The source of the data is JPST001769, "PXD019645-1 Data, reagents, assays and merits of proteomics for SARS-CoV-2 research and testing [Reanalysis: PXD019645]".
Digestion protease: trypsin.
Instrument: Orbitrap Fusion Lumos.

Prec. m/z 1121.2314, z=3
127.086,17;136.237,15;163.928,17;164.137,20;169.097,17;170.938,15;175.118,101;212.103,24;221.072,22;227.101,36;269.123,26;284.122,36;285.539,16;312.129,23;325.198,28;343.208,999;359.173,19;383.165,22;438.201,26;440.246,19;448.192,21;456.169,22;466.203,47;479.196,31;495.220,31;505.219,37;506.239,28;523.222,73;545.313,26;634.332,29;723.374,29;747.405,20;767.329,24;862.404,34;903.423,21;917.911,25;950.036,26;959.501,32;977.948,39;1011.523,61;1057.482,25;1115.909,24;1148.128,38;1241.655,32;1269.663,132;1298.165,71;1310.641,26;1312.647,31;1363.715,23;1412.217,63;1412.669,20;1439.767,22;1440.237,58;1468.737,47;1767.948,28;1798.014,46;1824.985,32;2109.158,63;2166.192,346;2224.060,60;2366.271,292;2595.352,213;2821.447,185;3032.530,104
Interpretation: GTGGGPGGPEGGDAEGPITALTFLYLPRPPADPAR
Confidence: high, 90%
Could also be: nothing close
Precursor error: -0.4 ppm; Matched intensity: 76%; Bonds covered: 15 of 34; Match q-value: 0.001; Order taken from the database: G1-G5, P6-G8, P9-E10, G12-D13, P17-I18, A20-Y25, L26-P27, P29-D32, P33-A34
Fragment ions:
169.10: PA internal
175.12: y1
212.10: GGP internal
227.10: PE internal
269.12: GGGP internal
284.12: GPE internal
312.13: b5-H2O
325.20: y3-H2O
343.21: y3
440.25: y8²⁺
456.17: PEGGD internal
466.20: b7-H2O
495.22: PGGPEG internal
523.22: b8-H2O
545.31: y10²⁺
634.33: PRPPAD internal
723.37: y7
767.33: b10
950.04: y17²⁺
959.50: y9-NH3
1148.13: y21²⁺
1269.66: y24²⁺
1298.17: y25²⁺
1798.01: y16
2109.16: y19
2166.19: y20
2366.27: y22
2595.35: y25
2821.45: y27
3032.53: y30